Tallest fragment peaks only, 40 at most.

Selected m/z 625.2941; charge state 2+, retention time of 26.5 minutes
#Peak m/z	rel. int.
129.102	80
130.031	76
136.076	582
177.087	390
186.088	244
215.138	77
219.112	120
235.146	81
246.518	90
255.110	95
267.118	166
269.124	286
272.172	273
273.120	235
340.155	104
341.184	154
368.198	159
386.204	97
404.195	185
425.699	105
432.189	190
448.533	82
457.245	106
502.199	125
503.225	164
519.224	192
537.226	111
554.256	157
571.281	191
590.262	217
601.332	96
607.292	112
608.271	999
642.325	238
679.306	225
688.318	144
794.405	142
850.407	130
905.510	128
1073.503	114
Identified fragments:
Imm-Y 136.076
y2 177.087
b2 186.088
b3-H2O 255.110
internal PGN 269.124
b3 273.120
y3 340.155
b4-H2O 368.198
b4 386.204
internal PGNY 432.189
b5 457.245
internal PGNYS 519.224
b6-NH3 554.256
b6 571.281
y6-H2O 590.262
y6 608.271
b7 642.325
y7 679.306
b11 1073.503
Plausible peptides:
* ANSLANAPGNYSA | 99%
Chemical formula: C52H80N16O20
Bonds covered: 8 of 12
Measured neutral mass: 1248.574 Da
Order not fixed by the main ion series: A1-N2, P8-N10, S12-A13

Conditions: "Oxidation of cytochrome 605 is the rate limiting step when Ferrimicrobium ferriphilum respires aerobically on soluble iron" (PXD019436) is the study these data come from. Species: Ferrimicrobium acidiphilum DSM 19497. The study asks which respiratory proteins let the acidophilic actinobacterium Ferrimicrobium acidiphilum oxidise extracellular ferrous iron, combining in situ absorbance kinetics on intact cells with genomic and proteomic analysis. For the proteome, a single cell pellet was digested and fractionated offline into 12 fractions, each analysed by LC-MS/MS. Cells lysed in 1% SDS with sonication, reduced with TCEP, alkylated with iodoacetamide, chloroform-methanol precipitated, trypsin digested, SepPak cleaned, basic reverse phase fractionated into 12 fractions; nano C18 LC on Orbitrap Fusion, DDA HCD. Sample details: strain: DSM 19497; material: cells. The proteins underwent trypsin digestion. The fragmentation method was HCD, and the measurements were made on Orbitrap Fusion.